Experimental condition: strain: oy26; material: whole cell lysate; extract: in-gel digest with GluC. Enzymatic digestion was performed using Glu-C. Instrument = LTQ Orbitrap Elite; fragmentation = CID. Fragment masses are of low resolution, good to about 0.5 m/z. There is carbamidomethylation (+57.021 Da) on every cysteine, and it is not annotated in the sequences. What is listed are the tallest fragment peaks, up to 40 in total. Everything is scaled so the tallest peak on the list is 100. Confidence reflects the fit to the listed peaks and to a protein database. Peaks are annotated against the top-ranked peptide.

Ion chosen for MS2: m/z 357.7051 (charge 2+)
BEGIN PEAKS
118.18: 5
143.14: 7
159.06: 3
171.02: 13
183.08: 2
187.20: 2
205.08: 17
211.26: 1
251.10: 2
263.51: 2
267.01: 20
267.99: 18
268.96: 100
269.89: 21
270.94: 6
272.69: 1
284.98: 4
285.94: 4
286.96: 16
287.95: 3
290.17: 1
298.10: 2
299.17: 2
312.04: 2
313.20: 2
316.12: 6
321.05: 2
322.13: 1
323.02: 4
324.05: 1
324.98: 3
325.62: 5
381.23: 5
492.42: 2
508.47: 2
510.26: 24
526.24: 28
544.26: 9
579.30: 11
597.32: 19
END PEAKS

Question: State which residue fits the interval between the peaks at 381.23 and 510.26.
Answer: Peak-to-peak difference 129.03; matches glutamate (E), residue mass 129.04.

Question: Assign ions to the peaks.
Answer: y1 118.18 | y2 205.08 | y5 544.26 | b2 171.02 | b4 381.23 | b5 510.26 | b6 597.32 | y3-H2O 316.12 | y5-H2O 526.24 | b6-H2O 579.30 | a2 143.14

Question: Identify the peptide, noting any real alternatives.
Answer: VAPLESV, confident, 98%

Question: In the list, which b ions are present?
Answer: b2, b4, b5 and b6.

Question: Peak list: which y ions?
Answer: y1, y2 and y5.

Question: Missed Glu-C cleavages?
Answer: 1 missed: after E5.

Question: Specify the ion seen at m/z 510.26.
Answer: m/z 510.26 is b5: the first 5 residues (VAPLE), charge 1+.